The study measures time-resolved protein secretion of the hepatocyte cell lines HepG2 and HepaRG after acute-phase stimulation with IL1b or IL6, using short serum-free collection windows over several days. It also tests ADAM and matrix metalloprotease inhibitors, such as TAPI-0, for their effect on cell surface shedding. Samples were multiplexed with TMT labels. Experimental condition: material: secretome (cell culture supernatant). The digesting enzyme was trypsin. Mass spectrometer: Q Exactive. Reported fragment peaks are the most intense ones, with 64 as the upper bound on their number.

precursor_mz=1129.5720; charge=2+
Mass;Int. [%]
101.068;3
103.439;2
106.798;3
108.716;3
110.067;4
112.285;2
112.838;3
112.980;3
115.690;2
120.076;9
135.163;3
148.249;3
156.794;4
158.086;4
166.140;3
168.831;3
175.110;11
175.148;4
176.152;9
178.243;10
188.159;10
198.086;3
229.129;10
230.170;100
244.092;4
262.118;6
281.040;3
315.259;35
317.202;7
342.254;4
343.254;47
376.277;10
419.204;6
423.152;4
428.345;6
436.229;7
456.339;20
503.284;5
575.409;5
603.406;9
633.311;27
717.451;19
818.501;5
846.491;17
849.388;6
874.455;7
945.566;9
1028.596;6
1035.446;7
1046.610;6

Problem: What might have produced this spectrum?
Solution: [+229.1629]-ILFNEVTIGETDNM[+15.9949]FNR (confident, 99%)

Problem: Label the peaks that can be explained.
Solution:
ion	m/z
cleaved tag	230.170
a1	315.259
b1	343.254
y3-NH3	419.204
a2	428.345
y3	436.229
b2	456.339
a3	575.409
b3	603.406
y5-CH4SO	633.311
b4	717.451
a5	818.501
b5	846.491
y7-CH4SO	849.388
b6	945.566
b7-H2O	1028.596
y9-CH4SO	1035.446
b7	1046.610

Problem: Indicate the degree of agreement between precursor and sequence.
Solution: With a calculated m/z of 1129.5699, the error comes to +1.9 ppm.

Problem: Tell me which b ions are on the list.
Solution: b1, b2, b3, b4, b5, b6 and b7.